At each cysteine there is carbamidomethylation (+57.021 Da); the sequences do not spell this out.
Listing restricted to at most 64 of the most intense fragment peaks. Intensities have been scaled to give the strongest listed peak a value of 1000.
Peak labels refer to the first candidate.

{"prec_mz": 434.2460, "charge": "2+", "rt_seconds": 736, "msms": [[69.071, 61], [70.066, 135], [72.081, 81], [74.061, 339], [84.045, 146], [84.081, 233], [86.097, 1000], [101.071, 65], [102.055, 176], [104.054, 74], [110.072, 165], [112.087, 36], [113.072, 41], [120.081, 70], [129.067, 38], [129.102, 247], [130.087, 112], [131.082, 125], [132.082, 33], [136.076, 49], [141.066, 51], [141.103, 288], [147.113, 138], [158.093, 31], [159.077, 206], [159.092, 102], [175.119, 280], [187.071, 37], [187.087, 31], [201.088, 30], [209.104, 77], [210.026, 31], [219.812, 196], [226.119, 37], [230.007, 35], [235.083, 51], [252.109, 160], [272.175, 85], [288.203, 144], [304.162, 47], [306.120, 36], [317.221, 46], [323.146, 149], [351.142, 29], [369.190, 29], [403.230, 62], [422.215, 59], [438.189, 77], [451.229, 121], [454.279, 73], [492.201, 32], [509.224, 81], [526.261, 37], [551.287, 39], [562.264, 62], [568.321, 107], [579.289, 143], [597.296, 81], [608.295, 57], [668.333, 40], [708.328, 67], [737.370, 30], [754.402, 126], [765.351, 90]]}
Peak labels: 147.113 y1, 317.221 y3, 454.279 y4, 568.321 y5, 754.402 y6, 129.102 y1-18, 130.087 y1-17, 737.370 y6-17, 369.190 y6-17(2+), 272.175 a2, 323.146 NHA internal, 422.215 NHAV internal, 438.189 WNH internal, 509.224 WNHA internal, 72.081 imm(V), 84.081 imm(K-17), 86.097 imm(L/I), 110.072 imm(H), 159.092 imm(W)
ID: IWNHAVK
Confidence in the match: 0.99
Chemical formula: C41H62N12O9; Share of listed intensity explained: 42%; Backbone bonds with an ion: 5 of 6; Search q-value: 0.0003; Species: Plasmodium falciparum; Neutral mass: 866.477 Da

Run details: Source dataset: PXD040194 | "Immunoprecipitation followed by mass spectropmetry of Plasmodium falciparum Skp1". organism=Plasmodium falciparum 3D7. Proteolysis was carried out with trypsin. Tandem mass spectra were obtained on Q Exactive HF by means of HCD fragmentation.